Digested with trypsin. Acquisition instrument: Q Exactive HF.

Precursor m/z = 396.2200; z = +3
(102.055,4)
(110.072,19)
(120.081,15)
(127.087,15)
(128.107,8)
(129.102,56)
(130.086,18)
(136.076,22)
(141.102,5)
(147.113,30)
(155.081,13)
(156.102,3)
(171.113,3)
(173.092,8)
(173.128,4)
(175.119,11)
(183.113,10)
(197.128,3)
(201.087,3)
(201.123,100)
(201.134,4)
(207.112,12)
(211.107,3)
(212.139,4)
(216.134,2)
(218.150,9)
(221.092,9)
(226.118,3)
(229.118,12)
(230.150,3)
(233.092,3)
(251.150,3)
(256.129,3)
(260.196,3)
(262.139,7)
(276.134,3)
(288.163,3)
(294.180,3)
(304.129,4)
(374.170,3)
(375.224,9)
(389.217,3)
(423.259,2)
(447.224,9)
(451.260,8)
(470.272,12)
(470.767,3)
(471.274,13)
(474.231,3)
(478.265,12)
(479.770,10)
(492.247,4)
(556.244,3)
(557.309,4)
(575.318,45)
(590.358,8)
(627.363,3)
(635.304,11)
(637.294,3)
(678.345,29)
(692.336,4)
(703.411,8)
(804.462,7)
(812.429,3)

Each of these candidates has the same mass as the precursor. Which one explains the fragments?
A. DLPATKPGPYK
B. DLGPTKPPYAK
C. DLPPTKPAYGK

Selected: B, DLGPTKPPYAK. Totals of matched b and y ions: 3 for A, 10 for B and 3 for C.

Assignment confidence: very high
Ion assignments: 201.12: a2; 129.10: y1-H2O; 575.32: y5; 147.11: y1; 136.08: immonium Y; 130.09: y1-NH3; 127.09: internal GP-CO; 155.08: internal GP; 229.12: b2; 478.27: y4; 479.77: y9²⁺; 218.15: y2; 703.41: y6; 451.26: y8²⁺; 804.46: y7; 212.14: internal TK-H2O; 211.11: b2-H2O; 288.16: y5²⁺; 171.11: internal LG; 256.13: internal GPT; 230.15: internal TK; 470.77: y9-H2O²⁺